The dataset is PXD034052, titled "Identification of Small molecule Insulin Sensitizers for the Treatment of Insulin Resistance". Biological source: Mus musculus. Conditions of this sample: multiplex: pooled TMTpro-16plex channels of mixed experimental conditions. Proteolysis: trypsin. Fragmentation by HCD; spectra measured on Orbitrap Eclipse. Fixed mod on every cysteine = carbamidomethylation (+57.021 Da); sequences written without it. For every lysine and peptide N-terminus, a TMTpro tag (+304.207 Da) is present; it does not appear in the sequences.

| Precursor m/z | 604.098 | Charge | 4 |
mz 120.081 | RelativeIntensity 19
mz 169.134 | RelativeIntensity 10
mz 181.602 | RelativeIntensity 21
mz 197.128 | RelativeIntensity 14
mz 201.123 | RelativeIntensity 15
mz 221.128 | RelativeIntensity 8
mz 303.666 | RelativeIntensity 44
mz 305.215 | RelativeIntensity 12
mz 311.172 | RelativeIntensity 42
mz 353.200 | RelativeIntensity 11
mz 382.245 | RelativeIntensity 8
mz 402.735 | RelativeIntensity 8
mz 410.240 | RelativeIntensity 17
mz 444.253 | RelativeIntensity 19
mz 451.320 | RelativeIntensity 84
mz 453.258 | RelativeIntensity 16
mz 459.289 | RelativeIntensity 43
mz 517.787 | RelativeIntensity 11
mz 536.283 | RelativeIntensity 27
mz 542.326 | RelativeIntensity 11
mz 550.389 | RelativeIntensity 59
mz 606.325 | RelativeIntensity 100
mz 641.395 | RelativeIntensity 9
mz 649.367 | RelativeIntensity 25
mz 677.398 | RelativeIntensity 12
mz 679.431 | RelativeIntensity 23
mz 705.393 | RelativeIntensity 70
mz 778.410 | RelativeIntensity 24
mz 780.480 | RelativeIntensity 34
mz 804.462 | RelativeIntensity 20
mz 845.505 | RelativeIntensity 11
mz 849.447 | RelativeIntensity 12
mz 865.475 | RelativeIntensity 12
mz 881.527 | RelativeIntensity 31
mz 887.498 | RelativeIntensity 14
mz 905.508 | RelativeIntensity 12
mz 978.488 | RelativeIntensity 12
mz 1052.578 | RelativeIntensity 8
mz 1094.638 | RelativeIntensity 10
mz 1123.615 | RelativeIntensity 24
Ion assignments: {"immonium F": 120.081, "PV-CO internal": 169.134, "PV internal": 197.128, "VT internal": 201.123, "whole tag": 305.215, "PVN internal": 311.172, "PVNV internal": 410.240, "y1": 451.320, "b2": 459.289, "b3-CH4SO": 542.326, "y2": 550.389, "b3": 606.325, "b4-CH4SO": 641.395, "a4": 677.398, "y3": 679.431, "b4": 705.393, "y4": 780.480, "b5": 804.462, "y5": 881.527, "b6-H2O": 887.498, "b6": 905.508, "b7": 1052.578, "y7": 1094.638, "b8": 1123.615}
Peptide: PGM[+15.9949]VVTFAPVNVTTEVK [more likely than not]; else P[+15.9949]GMVVTFAPVNVTTEVK [less likely]
Localization is not certain.
Organism: Mus musculus